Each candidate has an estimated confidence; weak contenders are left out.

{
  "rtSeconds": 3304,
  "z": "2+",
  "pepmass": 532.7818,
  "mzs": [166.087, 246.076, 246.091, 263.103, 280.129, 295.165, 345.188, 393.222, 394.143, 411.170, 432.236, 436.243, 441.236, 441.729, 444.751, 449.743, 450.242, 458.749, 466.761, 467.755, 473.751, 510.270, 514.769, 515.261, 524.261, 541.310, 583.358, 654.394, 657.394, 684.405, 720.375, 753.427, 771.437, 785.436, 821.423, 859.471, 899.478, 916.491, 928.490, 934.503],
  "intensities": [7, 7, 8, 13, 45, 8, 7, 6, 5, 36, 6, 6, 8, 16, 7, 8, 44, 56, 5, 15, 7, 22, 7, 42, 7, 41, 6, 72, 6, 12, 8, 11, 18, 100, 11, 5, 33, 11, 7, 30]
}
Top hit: SRTPVLMNF (0.99)
PTMs: none; Formula: C47H77N13O13S; Calculated mass: 1063.5485 Da; Bonds covered: 6 of 8; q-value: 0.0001; Residues whose order the peaks leave open: S1-R2, P4-V5
Assigned peaks:
m/z 166.09: y1
m/z 246.09: internal MN
m/z 263.10: y2-NH3
m/z 280.13: y2
m/z 345.19: b3
m/z 393.22: b7++
m/z 394.14: y3-NH3
m/z 411.17: y3
m/z 441.24: b8-H2O++
m/z 441.73: b8-NH3++
m/z 450.24: b8++
m/z 541.31: b5
m/z 654.39: b6
m/z 720.38: y6
m/z 785.44: b7
m/z 821.42: y7
m/z 899.48: b8
Looks chimeric with: RLLEATSYL (2+), giving y2 295.17, b5 583.36, b6 684.41, b7 771.44, b8 934.50

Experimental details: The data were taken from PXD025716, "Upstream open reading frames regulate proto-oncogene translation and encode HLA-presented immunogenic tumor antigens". Origin (species): Homo sapiens. The sample: material: CD34-enriched hematopoietic progenitor cells from mobilized blood; clinical group: benign (no hematological malignancy); extract: HLA class I peptides (W6/32 immunoaffinity); method: nano-LC-MS/MS, Orbitrap Fusion Lumos, CID, positive. These are peptides measured without any protease digest. Acquired with CID fragmentation.